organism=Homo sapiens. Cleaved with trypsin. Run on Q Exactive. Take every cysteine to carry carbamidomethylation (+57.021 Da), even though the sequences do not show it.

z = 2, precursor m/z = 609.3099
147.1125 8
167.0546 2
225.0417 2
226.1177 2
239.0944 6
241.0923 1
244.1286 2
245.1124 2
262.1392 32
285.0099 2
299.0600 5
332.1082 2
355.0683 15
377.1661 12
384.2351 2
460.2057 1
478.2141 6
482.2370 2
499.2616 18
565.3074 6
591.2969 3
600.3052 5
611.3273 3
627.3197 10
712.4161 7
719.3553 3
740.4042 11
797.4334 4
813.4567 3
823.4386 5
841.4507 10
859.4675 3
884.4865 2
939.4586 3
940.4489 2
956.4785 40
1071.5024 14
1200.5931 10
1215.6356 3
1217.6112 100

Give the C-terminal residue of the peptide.
Residue: lysine (K).

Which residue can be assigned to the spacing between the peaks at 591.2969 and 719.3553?
Peak-to-peak difference 128.0584; matches glutamine (Q), residue mass 128.0586.

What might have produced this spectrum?
1) RQVDQLTN(+0.98)DK (99%)

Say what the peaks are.
147.1125: y1 | 244.1286: y2-H2O | 245.1124: y2-NH3 | 262.1392: y2 | 332.1082: int(TN(+0.98)D) | 377.1661: y3 | 384.2351: b3 | 460.2057: y4-H2O | 478.2141: y4 | 482.2370: b4-NH3 | 499.2616: b4 | 591.2969: y5 | 600.3052: precursor-H2O 2+ | 627.3197: b5 | 719.3553: y6 | 740.4042: b6 | 813.4567: a7 | 823.4386: b7-H2O | 841.4507: b7 | 939.4586: b8-NH3 | 956.4785: b8 | 1071.5024: b9 | 1217.6112: precursor

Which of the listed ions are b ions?
b3, b4, b5, b6, b7, b8 and b9.

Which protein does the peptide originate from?
Vimentin (VIM, P08670), residues 159 to 168.

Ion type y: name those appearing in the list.
y1, y2, y3, y4, y5 and y6.